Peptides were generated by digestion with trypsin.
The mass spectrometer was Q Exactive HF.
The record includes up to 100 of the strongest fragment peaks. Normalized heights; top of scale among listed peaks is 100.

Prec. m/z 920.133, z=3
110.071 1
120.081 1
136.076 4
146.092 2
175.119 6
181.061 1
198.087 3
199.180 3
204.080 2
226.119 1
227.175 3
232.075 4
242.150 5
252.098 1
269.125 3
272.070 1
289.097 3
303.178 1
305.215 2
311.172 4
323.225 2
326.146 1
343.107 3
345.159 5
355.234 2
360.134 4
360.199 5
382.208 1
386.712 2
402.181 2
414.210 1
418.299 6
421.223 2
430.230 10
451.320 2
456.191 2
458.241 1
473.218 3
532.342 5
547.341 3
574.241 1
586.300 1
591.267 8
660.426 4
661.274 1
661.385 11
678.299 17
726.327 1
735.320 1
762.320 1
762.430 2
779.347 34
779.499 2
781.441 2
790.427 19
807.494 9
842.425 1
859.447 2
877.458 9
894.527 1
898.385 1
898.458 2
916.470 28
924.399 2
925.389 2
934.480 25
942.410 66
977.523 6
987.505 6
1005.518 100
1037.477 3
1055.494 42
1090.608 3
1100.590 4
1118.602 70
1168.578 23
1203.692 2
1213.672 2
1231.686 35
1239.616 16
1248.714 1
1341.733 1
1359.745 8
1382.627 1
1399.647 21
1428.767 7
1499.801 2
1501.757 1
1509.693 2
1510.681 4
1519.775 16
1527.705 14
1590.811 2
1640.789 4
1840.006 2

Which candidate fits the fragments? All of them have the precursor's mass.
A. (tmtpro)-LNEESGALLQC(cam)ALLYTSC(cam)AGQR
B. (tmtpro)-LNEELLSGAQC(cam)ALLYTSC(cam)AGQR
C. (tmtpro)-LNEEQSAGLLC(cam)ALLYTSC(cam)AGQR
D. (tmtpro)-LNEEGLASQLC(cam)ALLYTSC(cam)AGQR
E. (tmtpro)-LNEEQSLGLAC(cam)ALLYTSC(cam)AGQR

A
The matched b and y ions number 25 for A, 20 for B, 19 for C, 20 for D and 21 for E.

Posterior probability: 99%
Interpreted peaks:
175.12: y1
303.18: y2
360.20: y3
591.27: y5
678.30: y6
779.35: y7
942.41: y8
1055.49: y9
1168.58: y10
1239.62: y11
1399.65: y12
1527.71: y13
1640.79: y14
418.30: b1
532.34: b2
661.39: b3
790.43: b4
877.46: b5
934.48: b6
1005.52: b7
1118.60: b8
1231.69: b9
1359.75: b10
1519.78: b11
1590.81: b12
414.21: y4-NH3
574.24: y5-NH3
661.27: y6-NH3
762.32: y7-NH3
924.40: y8-H2O
925.39: y8-NH3
1037.48: y9-H2O
1382.63: y12-NH3
1509.69: y13-H2O
1510.68: y13-NH3
859.45: b5-H2O
916.47: b6-H2O
987.51: b7-H2O
1100.59: b8-H2O
1213.67: b9-H2O
1341.73: b10-H2O
1501.76: b11-H2O
762.43: a4
977.52: a7
1090.61: a8
1203.69: a9
199.18: int. LL-CO
204.08: int. C(cam)A-CO
227.18: int. LL
232.08: int. C(cam)A
242.15: int. LQ
289.10: int. QC(cam)
345.16: int. C(cam)AL
355.23: int. LLQ
360.13: int. QC(cam)A
402.18: int. LQC(cam)
458.24: int. C(cam)ALL
473.22: int. LQC(cam)A
136.08: imm Y
305.22: cleaved tag